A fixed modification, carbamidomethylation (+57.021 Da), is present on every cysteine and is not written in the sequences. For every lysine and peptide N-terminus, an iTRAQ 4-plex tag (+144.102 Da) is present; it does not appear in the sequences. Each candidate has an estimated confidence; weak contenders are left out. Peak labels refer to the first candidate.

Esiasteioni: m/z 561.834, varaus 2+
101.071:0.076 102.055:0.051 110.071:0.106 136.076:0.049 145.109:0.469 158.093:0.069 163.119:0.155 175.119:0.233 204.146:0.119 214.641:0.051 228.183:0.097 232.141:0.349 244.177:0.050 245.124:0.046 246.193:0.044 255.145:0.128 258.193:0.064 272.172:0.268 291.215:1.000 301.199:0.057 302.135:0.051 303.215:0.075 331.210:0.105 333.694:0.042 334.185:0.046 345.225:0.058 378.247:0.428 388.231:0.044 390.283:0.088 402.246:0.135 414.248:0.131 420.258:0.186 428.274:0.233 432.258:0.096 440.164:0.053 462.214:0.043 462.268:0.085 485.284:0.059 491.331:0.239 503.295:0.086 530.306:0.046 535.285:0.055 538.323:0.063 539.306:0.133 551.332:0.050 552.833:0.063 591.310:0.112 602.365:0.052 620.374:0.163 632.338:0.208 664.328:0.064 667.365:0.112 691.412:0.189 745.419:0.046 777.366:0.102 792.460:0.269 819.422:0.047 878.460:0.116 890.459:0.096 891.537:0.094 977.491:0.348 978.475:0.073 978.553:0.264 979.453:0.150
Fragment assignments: 291.215 is y1; 378.247 is y2; 491.331 is y3; 620.374 is y4; 691.412 is y5; 792.460 is y6; 232.141 is b1; 331.210 is b2; 432.258 is b3; 503.295 is b4; 632.338 is b5; 745.419 is b6; 602.365 is y4-H2O; 414.248 is b3-H2O; 485.284 is b4-H2O; 204.146 is a1; 303.215 is a2; 552.833 is precursor-H2O(2+); 302.135 is internal-TAE; 102.055 is imm(E); 145.109 is intact tag
Best hit: SVTAEISK, secure
Modified residues: only the fixed ones
Formula: C43[13C]6H87N11[15N]2O16
Theoretical neutral mass: 1121.6536 Da
Taxon: Mus musculus
Observed mass: 1121.653 Da
Stretches of unproven order: none

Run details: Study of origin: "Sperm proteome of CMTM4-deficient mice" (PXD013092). This sample is of Mus musculus origin. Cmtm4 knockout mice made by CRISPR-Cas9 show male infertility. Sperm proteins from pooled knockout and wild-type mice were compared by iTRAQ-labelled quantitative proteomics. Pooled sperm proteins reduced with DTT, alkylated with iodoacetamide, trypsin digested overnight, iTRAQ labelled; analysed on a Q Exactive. enzyme=trypsin. Note that the instrument was Q Exactive.